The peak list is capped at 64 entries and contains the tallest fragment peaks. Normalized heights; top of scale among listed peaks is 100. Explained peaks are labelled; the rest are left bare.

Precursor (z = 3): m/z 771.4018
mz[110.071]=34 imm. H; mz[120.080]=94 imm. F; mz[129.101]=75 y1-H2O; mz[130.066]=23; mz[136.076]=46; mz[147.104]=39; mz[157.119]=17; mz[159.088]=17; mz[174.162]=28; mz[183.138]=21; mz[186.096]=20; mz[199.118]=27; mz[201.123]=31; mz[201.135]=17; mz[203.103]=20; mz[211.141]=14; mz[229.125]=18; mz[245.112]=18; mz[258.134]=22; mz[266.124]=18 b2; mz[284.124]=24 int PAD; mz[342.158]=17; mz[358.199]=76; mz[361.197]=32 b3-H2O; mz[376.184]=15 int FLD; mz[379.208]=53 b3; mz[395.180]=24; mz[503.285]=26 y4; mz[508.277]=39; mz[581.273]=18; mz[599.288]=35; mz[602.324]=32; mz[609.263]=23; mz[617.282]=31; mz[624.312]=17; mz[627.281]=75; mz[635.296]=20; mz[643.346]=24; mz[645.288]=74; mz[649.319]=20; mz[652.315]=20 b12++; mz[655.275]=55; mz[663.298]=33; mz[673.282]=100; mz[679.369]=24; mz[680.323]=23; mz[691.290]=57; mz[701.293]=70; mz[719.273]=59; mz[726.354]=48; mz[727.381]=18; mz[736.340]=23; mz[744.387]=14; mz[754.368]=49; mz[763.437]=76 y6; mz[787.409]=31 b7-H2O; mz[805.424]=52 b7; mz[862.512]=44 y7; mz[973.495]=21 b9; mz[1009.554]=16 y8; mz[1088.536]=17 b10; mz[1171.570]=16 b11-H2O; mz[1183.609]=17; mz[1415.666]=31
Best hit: HQIPLESPADTNFVFLDLQK
Match confidence: 0.90
Not ruled out: none in contention
Precursor mass error: -0.6 ppm
Share of listed intensity explained: 30%
Backbone bonds with an ion: 9 of 19
Order not fixed by the main ion series: H1-Q2, P4-S7, P8-A9, T11-N12, F15-L16, D17-K20

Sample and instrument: The peptides result from digestion with trypsin.